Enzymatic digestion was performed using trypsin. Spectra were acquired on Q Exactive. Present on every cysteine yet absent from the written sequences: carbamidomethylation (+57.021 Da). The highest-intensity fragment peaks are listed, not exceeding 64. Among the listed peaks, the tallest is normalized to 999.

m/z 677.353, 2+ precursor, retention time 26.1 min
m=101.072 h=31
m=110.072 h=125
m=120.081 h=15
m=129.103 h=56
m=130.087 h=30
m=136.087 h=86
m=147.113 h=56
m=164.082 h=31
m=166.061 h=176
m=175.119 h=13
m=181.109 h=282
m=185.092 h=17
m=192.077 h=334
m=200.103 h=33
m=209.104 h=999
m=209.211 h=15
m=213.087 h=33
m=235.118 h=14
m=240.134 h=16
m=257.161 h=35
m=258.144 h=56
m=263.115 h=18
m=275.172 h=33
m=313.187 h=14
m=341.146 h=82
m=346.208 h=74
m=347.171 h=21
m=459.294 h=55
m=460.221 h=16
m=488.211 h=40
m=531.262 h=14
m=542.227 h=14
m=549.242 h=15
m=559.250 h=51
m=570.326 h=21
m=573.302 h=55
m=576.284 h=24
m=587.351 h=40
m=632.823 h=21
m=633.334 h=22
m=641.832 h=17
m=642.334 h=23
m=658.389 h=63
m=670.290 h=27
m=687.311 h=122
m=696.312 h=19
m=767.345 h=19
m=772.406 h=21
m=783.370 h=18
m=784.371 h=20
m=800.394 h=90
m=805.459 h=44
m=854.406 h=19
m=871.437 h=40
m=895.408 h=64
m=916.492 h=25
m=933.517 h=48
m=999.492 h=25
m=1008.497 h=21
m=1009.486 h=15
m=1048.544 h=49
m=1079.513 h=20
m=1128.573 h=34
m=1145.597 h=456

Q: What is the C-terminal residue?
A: Residue: lysine (K).

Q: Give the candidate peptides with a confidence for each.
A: AHPDQFAQIAQK (prob. 0.99)

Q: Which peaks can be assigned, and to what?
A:
m/z 147.113: y1
m/z 275.172: y2
m/z 346.208: y3
m/z 459.294: y4
m/z 587.351: y5
m/z 658.389: y6
m/z 805.459: y7
m/z 933.517: y8
m/z 1048.544: y9
m/z 1145.597: y10
m/z 573.302: y10++
m/z 641.832: y11++
m/z 209.104: b2
m/z 549.242: b5
m/z 696.312: b6
m/z 767.345: b7
m/z 895.408: b8
m/z 1008.497: b9
m/z 129.103: y1-H2O
m/z 130.087: y1-NH3
m/z 257.161: y2-H2O
m/z 258.144: y2-NH3
m/z 570.326: y5-NH3
m/z 916.492: y8-NH3
m/z 1128.573: y10-NH3
m/z 632.823: y11-H2O++
m/z 531.262: b10-H2O++
m/z 181.109: a2
m/z 185.092: int(PD-CO)
m/z 200.103: int(AQ)
m/z 213.087: int(PD)
m/z 235.118: int(HP)
m/z 313.187: int(AQI)
m/z 341.146: int(PDQ)
m/z 347.171: int(QFA)
m/z 488.211: int(PDQF)
m/z 559.250: int(PDQFA)
m/z 687.311: int(PDQFAQ)
m/z 101.072: imm(Q)
m/z 110.072: imm(H)
m/z 120.081: imm(F)
m/z 642.334: y11++ isotope